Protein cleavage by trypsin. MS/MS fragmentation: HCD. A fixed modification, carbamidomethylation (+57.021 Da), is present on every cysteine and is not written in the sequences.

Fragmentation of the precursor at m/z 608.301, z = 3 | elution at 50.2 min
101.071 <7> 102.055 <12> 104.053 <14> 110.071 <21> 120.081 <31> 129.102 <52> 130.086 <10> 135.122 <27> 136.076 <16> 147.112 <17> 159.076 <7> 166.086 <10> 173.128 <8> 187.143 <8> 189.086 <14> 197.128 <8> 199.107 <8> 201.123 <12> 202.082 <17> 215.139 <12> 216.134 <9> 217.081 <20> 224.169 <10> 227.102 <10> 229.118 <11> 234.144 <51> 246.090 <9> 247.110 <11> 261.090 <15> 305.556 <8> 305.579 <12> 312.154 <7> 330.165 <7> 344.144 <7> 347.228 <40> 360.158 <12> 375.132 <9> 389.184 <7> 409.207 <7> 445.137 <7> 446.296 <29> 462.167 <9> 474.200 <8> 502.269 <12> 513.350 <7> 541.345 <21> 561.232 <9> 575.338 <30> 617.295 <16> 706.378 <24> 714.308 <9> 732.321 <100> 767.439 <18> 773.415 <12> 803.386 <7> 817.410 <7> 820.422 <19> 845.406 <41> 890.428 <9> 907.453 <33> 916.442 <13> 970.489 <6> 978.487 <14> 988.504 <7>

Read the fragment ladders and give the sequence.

The precursor ion (m/z 608.301, charge 3+) has a neutral mass of 1821.881 Da.

y series, read from the C-terminus, starting from water plus a proton (19.018):
y1 147.112: +128.094 = K
y2 234.144: +87.032 = S
y3 347.228: +113.084 = L/I
y4 446.296: +99.068 = V
y5 575.338: +129.042 = E
y6 706.378: +131.040 = M
y7 820.422: +114.044 = N
y8 907.453: +87.031 = S
y9 978.487: +71.034 = A
Beyond the last y ion, up to the whole peptide (MH+): 844.40 = an unresolved gap

b series, read from the N-terminus, starting from a proton (1.007):
b? 389.184: +388.177 = an unresolved gap
b? 502.269: +113.085 = L/I
b? 617.295: +115.026 = D
b? 732.321: +115.026 = D
b? 845.406: +113.085 = L/I
b? 916.442: +71.036 = A

The steps fix {388.177}LDDLASNMEVLSK, where a mass stands for residues that they leave open. Each L may be isoleucine.

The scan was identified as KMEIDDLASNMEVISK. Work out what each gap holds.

KME accounts for the 388.177 gap (calc. 388.178).
Whole peptide: calculated 1821.885 Da, measured 1821.881.

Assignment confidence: 99%
Explained peaks: 102.055: immonium E, 104.053: immonium M, 129.102: y1-18, 130.086: y1-17, 147.112: y1, 159.076: int(AS), 173.128: int(IS-28), 201.123: int(IS), 202.082: int(SN), 215.139: y4-17^2, 216.134: y2-18, 229.118: int(ID), 234.144: y2, 246.090: int(NM), 261.090: int(ME), 344.144: int(IDD), 347.228: y3, 360.158: int(MEV), 375.132: int(NME), 389.184: b3, 446.296: y4, 462.167: int(SNME), 474.200: int(NMEV), 502.269: b4, 575.338: y5, 617.295: b5, 706.378: y6, 714.308: b6-18, 732.321: b6, 817.410: a7, 820.422: y7, 845.406: b7, 890.428: y8-17, 907.453: y8, 916.442: b8, 978.487: y9